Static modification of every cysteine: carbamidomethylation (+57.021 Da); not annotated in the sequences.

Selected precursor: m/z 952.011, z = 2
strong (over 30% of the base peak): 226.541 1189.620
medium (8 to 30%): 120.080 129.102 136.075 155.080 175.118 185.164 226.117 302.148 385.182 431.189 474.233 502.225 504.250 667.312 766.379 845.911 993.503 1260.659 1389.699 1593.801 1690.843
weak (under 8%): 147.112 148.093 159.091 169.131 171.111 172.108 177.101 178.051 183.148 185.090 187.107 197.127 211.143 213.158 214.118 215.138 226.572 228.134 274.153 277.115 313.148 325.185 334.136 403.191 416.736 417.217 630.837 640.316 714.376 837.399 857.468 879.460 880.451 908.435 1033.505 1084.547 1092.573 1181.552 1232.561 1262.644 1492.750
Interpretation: LVPGFEAPVNLVYSQRN (prob. 99%)
PTMs: none | Chemical formula: C87H135N23O25 | Calculated mass: 1901.9999 Da | Explained intensity: 59% | Bond coverage: 12 of 16 | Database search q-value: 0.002 | Cleavage: one end was not made by the enzyme
Labelled peaks:
120.080 → imm(F)
136.075 → imm(Y)
155.080 → PG internal
169.131 → VP-CO internal
185.164 → a2
197.127 → VP internal
213.158 → b2
214.118 → VN internal
228.134 → NL internal
277.115 → FE internal
302.148 → PGF internal
334.136 → GFE internal
417.217 → y3
431.189 → PGFE internal
502.225 → PGFEA internal
504.250 → y4
630.837 → y11++
667.312 → y5
714.376 → b7
766.379 → y6
879.460 → y7
993.503 → y8
1092.573 → y9
1189.620 → y10
1260.659 → y11
1389.699 → y12
1593.801 → y14
1690.843 → y15

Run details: The digesting enzyme was trypsin. Data acquired on Orbitrap Exploris 480.